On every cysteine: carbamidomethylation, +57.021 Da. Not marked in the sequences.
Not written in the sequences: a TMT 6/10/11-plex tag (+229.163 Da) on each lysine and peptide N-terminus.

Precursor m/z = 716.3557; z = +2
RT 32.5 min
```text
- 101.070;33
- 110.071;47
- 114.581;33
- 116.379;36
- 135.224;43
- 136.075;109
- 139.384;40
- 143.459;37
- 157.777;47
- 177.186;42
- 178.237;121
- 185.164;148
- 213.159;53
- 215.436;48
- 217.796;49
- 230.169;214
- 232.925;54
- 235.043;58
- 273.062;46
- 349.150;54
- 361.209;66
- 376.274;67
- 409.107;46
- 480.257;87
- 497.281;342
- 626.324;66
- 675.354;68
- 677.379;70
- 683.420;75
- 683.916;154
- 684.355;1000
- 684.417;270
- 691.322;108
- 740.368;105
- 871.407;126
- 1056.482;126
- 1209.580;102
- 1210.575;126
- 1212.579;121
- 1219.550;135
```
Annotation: {"376.274": "y1 +K", "361.209": "b1 +M", "691.322": "b4 +SQD", "684.355": "prec-CH4SO^2", "101.070": "Imm-Q", "230.169": "whole tag"}
Best match: MSQDSM[Oxidation]MK, 0.50; or MSQDSMM[Oxidation]K, 0.40
Observed mass: 1430.697 Da

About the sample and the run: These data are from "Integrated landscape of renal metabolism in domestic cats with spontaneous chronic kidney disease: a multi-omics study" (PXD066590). The sample originates from Felis catus. Sample conditions: material: kidney cortex. The proteins underwent trypsin digestion. Measured on Orbitrap Fusion Lumos.